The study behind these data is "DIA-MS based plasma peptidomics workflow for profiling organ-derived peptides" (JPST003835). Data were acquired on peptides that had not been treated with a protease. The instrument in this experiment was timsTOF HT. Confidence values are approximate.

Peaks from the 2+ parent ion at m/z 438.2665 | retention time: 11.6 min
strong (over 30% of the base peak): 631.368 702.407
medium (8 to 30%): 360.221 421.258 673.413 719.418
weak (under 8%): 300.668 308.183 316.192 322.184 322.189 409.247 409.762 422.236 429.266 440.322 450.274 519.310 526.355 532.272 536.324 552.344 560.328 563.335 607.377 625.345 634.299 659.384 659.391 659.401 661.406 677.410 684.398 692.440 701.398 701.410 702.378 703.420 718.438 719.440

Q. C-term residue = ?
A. R = arginine.

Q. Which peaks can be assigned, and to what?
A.
  316.192 y5-NH3(2+)
  322.189 y2
  360.221 y6(2+)
  409.762 y7(2+)
  421.258 y3
  429.266 p-H2O(2+)
  536.324 b6-H2O
  560.328 y4-NH3
  631.368 y5-NH3
  684.398 b7-NH3
  701.410 b7
  702.407 y6-NH3
  719.440 y6

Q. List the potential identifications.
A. GVAARVFR
Estimated confidence: confident, 99%

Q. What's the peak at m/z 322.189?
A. m/z 322.189 is due to y2, that is, the last 2 residues (FR), charge 1+.

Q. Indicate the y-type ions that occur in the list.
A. y2, y3, y6 and y7.

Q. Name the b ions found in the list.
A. b7.